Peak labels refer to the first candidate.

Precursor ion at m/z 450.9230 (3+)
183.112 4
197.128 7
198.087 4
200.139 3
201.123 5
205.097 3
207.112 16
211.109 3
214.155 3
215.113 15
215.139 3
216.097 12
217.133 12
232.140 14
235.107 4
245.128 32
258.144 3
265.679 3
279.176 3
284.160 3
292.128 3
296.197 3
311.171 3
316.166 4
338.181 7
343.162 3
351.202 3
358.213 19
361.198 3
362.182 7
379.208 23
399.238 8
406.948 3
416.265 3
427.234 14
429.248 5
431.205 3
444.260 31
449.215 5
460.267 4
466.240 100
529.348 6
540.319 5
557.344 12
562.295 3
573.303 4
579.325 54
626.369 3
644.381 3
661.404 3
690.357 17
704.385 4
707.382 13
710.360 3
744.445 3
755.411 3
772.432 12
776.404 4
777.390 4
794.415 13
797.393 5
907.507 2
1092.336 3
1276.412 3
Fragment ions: 232.14 [y(2)+], 379.21 [y(3)+], 466.24 [y(4)+], 579.33 [y(5)+], 707.38 [y(6)+], 794.42 [y(7)+], 907.51 [y(8)+], 200.14 [b(2)+], 444.26 [b(4)+], 557.34 [b(5)+], 279.18 [b(5)++], 644.38 [b(6)+], 772.43 [b(7)+], 215.11 [y(2)-NH3+], 361.20 [y(3)-H2O+], 362.18 [y(3)-NH3+], 449.22 [y(4)-NH3+], 562.30 [y(5)-NH3+], 690.36 [y(6)-NH3+], 776.40 [y(7)-H2O+], 777.39 [y(7)-NH3+], 183.11 [b(2)-NH3+], 427.23 [b(4)-NH3+], 540.32 [b(5)-NH3+], 626.37 [b(6)-H2O+], 755.41 [b(7)-NH3+], 416.27 [a(4)+], 529.35 [a(5)+], 198.09 [internal-SQ-H2O], 201.12 [internal-IS], 205.10 [internal-FG], 207.11 [internal-SF-CO], 216.10 [internal-SQ], 217.13 [internal-PF-CO], 235.11 [internal-SF], 245.13 [internal-PF], 292.13 [internal-SFG], 316.17 [internal-APF], 358.21 [internal-PFI], 429.25 [internal-APFI], 573.30 [internal-PFISQ]
Leading candidate: KAPFISQISFGR
Confidence: very high, 99%
Next best: nothing close
PTMs: none; Chemical formula: C63H99N17O16; Theoretical neutral mass: 1349.7456 Da; Intensity explained: 86%; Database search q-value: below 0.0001; Organism: Chlorobaculum tepidum; Neutral mass: 1349.747 Da; Order not fixed by the main ion series: K1-A2, P3-F4, G11-R12

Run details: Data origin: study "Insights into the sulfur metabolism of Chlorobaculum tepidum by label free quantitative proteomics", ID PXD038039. Sample origin: Chlorobaculum tepidum TLS. Recorded for this sample: material: whole cell lysate; time: 40 hours post incubation. Enzymatic digestion was performed using trypsin. The fragmentation method was HCD.